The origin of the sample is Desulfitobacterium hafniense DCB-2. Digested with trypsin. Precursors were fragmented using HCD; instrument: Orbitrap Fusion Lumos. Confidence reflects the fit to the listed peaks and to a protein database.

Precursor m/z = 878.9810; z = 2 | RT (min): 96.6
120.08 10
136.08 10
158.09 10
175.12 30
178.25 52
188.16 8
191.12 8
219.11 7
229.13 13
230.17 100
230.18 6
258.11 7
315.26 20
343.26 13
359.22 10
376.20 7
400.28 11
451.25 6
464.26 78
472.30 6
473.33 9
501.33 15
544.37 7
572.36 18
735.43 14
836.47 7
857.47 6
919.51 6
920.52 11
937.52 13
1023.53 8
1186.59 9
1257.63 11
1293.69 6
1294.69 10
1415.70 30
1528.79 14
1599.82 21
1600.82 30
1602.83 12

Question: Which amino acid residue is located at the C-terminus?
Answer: R, arginine.

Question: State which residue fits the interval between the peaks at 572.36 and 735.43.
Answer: The residue matching the gap of 163.07 is tyrosine (Y), residue mass 163.06.

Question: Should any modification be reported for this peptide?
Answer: Affirmative: a TMT 6/10/11-plex tag on the N-terminus.

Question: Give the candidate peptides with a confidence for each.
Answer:
1. [+229.1629]-IGTAYTTVAADAFAR (confidence 0.99)

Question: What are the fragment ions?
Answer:
- 120.08: imm F
- 136.08: imm Y
- 158.09: y1-NH3
- 175.12: y1
- 191.12: internal AF-CO
- 219.11: internal AF
- 229.13: y2-NH3
- 230.17: intact tag
- 258.11: internal AAD
- 315.26: a1
- 343.26: b1
- 376.20: y3-NH3
- 400.28: b2
- 464.26: y4
- 473.33: a3
- 501.33: b3
- 544.37: a4
- 572.36: b4
- 735.43: b5
- 836.47: b6
- 919.51: b7-H2O
- 937.52: b7
- 1293.69: b11

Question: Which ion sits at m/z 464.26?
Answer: The ion y4 accounts for m/z 464.26: the last 4 residues (AFAR), charge 1+.

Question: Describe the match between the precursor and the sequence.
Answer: Theoretical m/z = 878.9752, thus error = +6.6 ppm.

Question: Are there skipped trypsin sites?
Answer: There are none.

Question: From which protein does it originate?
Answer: Methionine--tRNA ligase (metG, B8FY31), residues 18 to 32.